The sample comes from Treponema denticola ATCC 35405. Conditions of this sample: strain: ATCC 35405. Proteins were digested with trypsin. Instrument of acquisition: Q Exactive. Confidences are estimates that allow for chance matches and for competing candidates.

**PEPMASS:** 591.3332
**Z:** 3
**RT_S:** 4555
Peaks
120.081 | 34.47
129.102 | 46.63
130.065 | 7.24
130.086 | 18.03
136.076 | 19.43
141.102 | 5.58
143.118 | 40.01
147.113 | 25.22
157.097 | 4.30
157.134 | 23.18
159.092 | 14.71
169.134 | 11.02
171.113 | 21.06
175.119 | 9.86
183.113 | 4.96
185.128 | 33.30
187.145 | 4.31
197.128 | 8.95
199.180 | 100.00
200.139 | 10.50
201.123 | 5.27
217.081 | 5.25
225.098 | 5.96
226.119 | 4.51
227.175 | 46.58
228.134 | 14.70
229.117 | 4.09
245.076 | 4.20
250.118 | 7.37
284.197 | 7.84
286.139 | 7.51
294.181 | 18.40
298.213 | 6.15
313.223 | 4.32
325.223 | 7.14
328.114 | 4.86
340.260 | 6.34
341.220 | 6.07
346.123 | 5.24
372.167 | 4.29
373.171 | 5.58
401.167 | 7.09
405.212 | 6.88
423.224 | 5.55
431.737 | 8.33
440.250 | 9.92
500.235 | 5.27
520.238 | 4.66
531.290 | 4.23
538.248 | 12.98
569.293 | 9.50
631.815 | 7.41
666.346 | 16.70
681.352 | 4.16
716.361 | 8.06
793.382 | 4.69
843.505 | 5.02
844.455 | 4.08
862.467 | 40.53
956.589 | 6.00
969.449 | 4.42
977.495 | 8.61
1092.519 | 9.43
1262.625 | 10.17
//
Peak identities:
- y1 +K, 147.113
- y2 +F, 294.181
- y3 +E, 423.224
- y4 +D, 538.248
- y5 +K, 666.346
- y7 +PV, 862.467
- y7^2+, 431.737
- y8 +D, 977.495
- y9 +D, 1092.519
- y11 +GL, 1262.625
- y11^2+, 631.815
- y12^2+ +V, 681.352
- b2 +LI, 227.175
- b3 +L, 340.260
- y1-H2O, 129.102
- y1-NH3, 130.086
- y3-H2O, 405.212
- y4-H2O, 520.238
- y7-H2O, 844.455
- a2, 199.180
- int AV-CO, 143.118
- int VG, 157.097
- int LA-CO, 157.134
- int PV-CO, 169.134
- int AV, 171.113
- int LA, 185.128
- int PV, 197.128
- int LD-CO, 201.123
- int DE-CO, 217.081
- int AVG, 228.134
- int LD, 229.117
- int DE, 245.076
- int LAV, 284.197
- int GLD, 286.139
- int ILA, 298.213
- int PVK, 325.223
- int DDP, 328.114
- int LAVG, 341.220
- int KDE, 373.171
- int GLDD, 401.167
- int DPVK, 440.250
- int PVKDE, 569.293
- int PVKDEF, 716.361
- immonium F, 120.081
Candidate: LILAVGLDDPVKDEFK
P(correct): 0.99
Molecular formula: C82H134N18O25
Monoisotopic mass: 1770.9768 Da
Share of listed intensity explained: 83%
Bonds covered: 12 of 15
Protein's organism: Treponema denticola
Precursor neutral mass: 1770.978 Da